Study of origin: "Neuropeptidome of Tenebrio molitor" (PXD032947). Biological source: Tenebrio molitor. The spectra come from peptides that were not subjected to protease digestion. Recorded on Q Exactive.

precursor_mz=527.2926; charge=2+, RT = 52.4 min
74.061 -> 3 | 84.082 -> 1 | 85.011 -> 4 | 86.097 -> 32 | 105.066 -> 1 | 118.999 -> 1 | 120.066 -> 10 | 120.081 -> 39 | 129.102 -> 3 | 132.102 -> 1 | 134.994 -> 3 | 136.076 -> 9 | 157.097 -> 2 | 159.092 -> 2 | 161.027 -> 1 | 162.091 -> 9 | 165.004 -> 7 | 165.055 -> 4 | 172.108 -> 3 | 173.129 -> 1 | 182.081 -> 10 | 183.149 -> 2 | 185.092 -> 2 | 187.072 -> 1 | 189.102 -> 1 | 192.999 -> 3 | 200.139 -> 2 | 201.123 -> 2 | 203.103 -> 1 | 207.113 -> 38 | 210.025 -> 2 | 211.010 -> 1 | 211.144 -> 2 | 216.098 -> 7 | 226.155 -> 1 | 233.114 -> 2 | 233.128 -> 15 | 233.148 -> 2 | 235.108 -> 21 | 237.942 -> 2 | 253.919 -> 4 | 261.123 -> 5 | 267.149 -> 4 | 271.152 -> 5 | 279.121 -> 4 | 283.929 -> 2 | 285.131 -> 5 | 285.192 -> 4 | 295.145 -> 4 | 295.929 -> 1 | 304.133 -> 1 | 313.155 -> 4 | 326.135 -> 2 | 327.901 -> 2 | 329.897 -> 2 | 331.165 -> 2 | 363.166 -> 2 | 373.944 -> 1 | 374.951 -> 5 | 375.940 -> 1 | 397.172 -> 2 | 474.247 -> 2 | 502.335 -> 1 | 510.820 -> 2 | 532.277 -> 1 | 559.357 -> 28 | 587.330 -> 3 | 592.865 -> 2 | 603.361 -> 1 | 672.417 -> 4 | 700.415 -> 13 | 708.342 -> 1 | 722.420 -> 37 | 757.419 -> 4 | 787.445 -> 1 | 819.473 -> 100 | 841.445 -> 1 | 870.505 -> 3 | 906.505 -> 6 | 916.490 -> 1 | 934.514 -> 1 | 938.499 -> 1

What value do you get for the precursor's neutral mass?
1052.571 Da = 2 × (m/z − 1.00728).

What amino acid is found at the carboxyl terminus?
The residue is threonine (T).

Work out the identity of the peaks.
120.066: y1; 233.148: y2; 502.335: y4; 559.357: y5; 722.420: y6; 819.473: y7; 906.505: y8; 235.108: b2; 708.342: b6; 934.514: b8; 207.113: a2; 157.097: int(SP-CO); 185.092: int(SP); 233.128: int(PY-CO); 261.123: int(PY); 474.247: int(PYGR); 587.330: int(PYGRI); 700.415: int(PYGRII); 74.061: T immonium; 86.097: L/I immonium; 120.081: F immonium; 136.076: Y immonium

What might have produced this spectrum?
FSPYGRIIT
Match probability: 0.99

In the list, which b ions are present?
b2, b6 and b8.

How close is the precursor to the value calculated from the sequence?
We calculate m/z 527.2900, so the error is +4.9 ppm.

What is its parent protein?
Nipped-B protein (GEV33_009693, A0A8J6HFA6), residues 240 to 248.

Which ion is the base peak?
The annotation at m/z 819.473 is y7, which stands for the last 7 residues (PYGRIIT), charge 1+.